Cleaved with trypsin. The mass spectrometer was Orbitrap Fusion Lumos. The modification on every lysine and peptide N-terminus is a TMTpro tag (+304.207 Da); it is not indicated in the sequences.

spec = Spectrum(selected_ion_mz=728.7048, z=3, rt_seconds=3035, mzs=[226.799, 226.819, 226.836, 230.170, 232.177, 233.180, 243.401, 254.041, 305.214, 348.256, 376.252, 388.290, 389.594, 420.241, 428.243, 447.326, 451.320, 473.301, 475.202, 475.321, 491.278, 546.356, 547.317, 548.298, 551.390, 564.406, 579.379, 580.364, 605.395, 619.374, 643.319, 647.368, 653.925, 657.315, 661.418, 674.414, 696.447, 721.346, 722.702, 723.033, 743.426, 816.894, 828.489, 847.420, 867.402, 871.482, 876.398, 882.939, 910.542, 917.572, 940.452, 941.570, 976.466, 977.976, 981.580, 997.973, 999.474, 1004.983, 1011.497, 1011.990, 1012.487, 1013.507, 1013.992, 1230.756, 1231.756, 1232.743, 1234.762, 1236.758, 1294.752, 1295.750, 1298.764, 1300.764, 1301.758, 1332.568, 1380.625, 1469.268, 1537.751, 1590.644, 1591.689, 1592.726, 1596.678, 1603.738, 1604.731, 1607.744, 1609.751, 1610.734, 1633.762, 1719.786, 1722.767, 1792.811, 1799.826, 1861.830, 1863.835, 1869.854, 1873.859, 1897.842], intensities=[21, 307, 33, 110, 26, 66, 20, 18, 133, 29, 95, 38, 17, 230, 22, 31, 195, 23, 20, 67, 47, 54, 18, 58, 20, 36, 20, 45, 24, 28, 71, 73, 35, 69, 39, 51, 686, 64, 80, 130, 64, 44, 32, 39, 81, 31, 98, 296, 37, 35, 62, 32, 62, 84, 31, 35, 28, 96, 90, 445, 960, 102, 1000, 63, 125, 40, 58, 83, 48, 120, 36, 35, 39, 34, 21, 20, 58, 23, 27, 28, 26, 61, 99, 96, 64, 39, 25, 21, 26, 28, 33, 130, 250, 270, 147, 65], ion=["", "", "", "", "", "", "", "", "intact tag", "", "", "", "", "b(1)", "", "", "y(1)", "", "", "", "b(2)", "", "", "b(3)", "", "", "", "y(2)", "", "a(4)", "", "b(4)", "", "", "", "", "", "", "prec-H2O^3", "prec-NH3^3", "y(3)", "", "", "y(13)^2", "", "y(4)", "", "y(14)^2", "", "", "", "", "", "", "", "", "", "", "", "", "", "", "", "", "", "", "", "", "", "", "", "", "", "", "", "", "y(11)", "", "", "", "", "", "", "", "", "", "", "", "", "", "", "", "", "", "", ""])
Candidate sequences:
1. DAGVGSGISNEQYEK + a sodium ion in place of a proton (+21.982 Da) (site open) - 90%
Source protein: Alanine dehydrogenase (alaDH, Q6MKC3)
Location: 38-52
Species: Bdellovibrio bacteriovorus
Precursor neutral mass: 2183.093 Da